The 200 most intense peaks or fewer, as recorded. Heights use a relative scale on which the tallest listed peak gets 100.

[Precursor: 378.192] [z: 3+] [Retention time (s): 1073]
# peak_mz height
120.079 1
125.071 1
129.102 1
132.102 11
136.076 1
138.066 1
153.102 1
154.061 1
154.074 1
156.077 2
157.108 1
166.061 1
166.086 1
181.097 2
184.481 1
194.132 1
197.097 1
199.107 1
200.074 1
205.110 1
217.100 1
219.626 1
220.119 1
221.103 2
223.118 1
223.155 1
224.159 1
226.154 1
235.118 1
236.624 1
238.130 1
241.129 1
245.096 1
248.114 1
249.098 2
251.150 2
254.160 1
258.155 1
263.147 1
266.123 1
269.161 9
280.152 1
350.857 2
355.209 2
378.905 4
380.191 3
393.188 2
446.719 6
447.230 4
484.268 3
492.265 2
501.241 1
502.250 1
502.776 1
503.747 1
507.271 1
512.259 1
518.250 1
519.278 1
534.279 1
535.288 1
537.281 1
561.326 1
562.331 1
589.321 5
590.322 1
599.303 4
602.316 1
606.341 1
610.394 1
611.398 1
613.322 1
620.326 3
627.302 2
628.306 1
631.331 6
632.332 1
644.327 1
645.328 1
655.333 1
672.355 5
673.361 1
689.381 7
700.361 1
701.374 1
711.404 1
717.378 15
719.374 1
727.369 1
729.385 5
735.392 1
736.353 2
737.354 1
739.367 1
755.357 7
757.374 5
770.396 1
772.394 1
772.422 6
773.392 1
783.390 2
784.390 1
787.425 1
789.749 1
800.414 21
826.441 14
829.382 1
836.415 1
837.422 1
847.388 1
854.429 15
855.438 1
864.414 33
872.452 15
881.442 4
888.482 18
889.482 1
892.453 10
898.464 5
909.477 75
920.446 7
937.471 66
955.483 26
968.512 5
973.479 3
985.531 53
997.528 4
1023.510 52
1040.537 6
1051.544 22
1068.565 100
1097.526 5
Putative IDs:
#1 M[Oxidation]PTRPHQHL [90%]
Molecular formula: C48H77N17O13S; Calculated monoisotopic mass: 1131.5607 Da; Intensity explained: 38%; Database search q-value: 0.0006; Protein's organism: Homo sapiens; Observed mass: 1131.554 Da; Residues whose order the peaks leave open: none
Matched peaks: y1 +L 132.102; y2 +H 269.161; y4 +HQ 534.279; y5 +P 631.331; y6 +R 787.425; y6+++ 263.147; y7 +T 888.482; y8 +P 985.531; b2 +M[Oxidation]P 245.096; b5 +TRP 599.303; b6 +H 736.353; b7 +Q 864.414; b8++ +H 501.241; y2-H2O 251.150; y3-NH3 380.191; y8-NH3 968.512; y8-H2O++ 484.268; b2-CH4SO 181.097; b6-CH4SO 672.355; b7-CH4SO 800.414; b7-NH3 847.388; b8-CH4SO 937.471; a2 217.100; a7 836.415; int PTR 355.209; int TRPH 492.265; int RPHQ 519.278; int PTRPH 589.321; int PTRPHQ 717.378; int PTRPH 13C 590.322; y5 13C 632.332; b6-CH4SO 13C 673.361; b6 13C 737.354; a7 13C 837.422; y7 13C 889.482

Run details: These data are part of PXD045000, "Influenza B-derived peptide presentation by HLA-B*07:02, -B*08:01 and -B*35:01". Species sampled: Homo sapiens. The sample: strain: C1R.B*07:02; material: B-lymphoblastoid cells; genotype: transfected with HLA-B*07:02; treatment: uninfected; extract: HLA class I peptides immunopurified with W6/32 antibody; fraction: pool 8. Digestion: none; peptides measured without protease treatment. Spectra were acquired on Q Exactive.